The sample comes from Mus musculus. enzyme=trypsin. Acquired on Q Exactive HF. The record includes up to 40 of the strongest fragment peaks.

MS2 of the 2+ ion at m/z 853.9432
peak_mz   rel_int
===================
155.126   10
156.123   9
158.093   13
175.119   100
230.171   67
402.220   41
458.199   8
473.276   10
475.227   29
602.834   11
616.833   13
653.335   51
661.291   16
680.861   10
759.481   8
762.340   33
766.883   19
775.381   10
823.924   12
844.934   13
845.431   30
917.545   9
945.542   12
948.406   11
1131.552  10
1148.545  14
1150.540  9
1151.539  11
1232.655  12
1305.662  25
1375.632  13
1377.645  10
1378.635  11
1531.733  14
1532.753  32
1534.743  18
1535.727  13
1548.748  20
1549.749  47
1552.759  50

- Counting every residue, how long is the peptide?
  Residues: 12.

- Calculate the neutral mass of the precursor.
  By the relation M = (m/z − 1.00728) × 2, M is 1705.872 Da.

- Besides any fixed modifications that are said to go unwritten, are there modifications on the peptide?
  Yes: a TMT 6/10/11-plex tag on the N-terminus and a TMT 6/10/11-plex tag on K3.

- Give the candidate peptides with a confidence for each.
  (+229.16)-GDK(+229.16)GETGEQGDR
Est. probability: 0.99

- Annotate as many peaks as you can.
  158.093 y1-NH3, 175.119 y1, 230.171 cleaved tag, 402.220 b2, 458.199 y4-NH3, 475.227 y4, 616.833 b8^2, 653.335 y10^2, 661.291 y6, 680.861 b9^2, 759.481 b3, 762.340 y7, 766.883 b11^2, 844.934 prec-H2O^2, 845.431 prec-NH3^2, 917.545 a5, 945.542 b5, 948.406 y9, 1232.655 b8, 1305.662 y10, 1532.753 b11

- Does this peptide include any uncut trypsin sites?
  1 left uncut: after K3.

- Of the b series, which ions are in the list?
  b2, b3, b5, b8, b9 and b11.

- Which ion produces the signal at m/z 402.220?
  m/z 402.220: b2, the first 2 residues (GD), charge 1+.